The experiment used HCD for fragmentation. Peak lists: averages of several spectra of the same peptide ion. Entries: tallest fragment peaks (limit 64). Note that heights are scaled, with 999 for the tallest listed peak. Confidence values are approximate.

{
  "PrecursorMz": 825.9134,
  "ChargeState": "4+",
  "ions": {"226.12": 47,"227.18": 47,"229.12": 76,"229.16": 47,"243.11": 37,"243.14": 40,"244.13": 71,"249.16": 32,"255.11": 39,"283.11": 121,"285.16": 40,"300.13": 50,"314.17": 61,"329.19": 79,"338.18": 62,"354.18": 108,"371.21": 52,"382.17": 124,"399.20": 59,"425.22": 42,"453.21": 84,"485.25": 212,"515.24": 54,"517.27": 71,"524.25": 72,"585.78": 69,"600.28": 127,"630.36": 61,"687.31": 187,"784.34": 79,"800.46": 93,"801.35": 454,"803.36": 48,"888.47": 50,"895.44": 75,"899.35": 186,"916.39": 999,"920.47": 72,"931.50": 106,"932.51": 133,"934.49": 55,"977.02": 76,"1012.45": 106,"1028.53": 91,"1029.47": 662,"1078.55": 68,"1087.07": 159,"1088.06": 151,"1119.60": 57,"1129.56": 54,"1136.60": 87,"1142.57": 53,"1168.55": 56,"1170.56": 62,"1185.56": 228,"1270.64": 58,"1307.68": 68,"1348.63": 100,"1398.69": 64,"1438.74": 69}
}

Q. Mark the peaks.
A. 338.18 y2 +YR | 485.25 y3 +F | 600.28 y4 +D | 687.31 y5 +S | 916.39 y7 +DN | 1029.47 y8 +I | 515.24 y8(2+) | 1185.56 y10 +GV | 1348.63 y11 +Y | 243.11 b3 +ANG | 300.13 b4 +G | 399.20 b5 +V | 1028.53 b11 | 1142.57 b12 +N | 1270.64 b13 +Q | 1398.69 b14 +Q | 920.47 b18(2+) | 977.02 b19(2+) +L | 1087.07 b21(2+) +YG | 1136.60 b22(2+) +V | 1307.68 b25(2+) +IDN | 784.34 y6-NH3 | 899.35 y7-NH3 | 1012.45 y8-NH3 | 283.11 b4-NH3 | 382.17 b5-NH3 | 453.21 b6-NH3 | 524.25 b7-NH3 | 1078.55 b21-NH3(2+) | 371.21 a5 | 227.18 internal LL | 229.12 internal ID | 243.14 internal EL | 244.13 internal DK | 285.16 internal GGVA | 314.17 internal AEL

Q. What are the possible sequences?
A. ANGGVAAMDKINQQKAELLYGVIDNSDFYR [confident, 99%]

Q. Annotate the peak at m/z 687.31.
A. m/z 687.31 is assigned as y5, that is, the last 5 residues (SDFYR), charge 1+.

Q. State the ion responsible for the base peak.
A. m/z 916.39 corresponds to y7, i.e. the last 7 residues (DNSDFYR), charge 1+.

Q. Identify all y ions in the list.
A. y2, y3, y4, y5, y7, y8, y10 and y11.